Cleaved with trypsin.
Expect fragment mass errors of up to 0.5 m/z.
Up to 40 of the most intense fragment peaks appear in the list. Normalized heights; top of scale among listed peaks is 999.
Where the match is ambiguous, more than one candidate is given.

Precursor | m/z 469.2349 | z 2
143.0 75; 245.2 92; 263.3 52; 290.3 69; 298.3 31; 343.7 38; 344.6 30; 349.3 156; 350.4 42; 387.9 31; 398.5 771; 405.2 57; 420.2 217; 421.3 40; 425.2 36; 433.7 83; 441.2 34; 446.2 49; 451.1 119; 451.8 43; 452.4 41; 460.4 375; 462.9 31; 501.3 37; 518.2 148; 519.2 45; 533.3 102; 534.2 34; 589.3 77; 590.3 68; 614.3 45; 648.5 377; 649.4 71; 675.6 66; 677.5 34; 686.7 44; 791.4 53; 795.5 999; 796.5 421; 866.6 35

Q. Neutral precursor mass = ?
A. Result 936.455 Da; calc: (m/z − 1.00728) × 2.

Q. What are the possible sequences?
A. {"AAFDLASDK": "99%"}

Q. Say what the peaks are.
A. 349.3 is y3+, 420.2 is y4+, 533.3 is y5+, 648.5 is y6+, 795.5 is y7+, 398.5 is y7++, 866.6 is y8+, 433.7 is y8++, 143.0 is b2+, 290.3 is b3+, 405.2 is b4+, 518.2 is b5+, 589.3 is b6+, 791.4 is b8+, 245.2 is y2-NH3+, 460.4 is precursor-H2O++, 350.4 is y3+ iso1, 421.3 is y4+ iso1, 519.2 is b5+ iso1, 534.2 is y5+ iso1, 649.4 is y6+ iso1, 796.5 is y7+ iso1

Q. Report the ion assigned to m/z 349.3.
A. You are looking at y3+ at m/z 349.3, which corresponds to the last 3 residues (SDK), charge 1+.

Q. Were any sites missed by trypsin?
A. Missed cleavages: none.

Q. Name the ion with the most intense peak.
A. That's y7+ at m/z 795.5, in other words the last 7 residues (FDLASDK), charge 1+.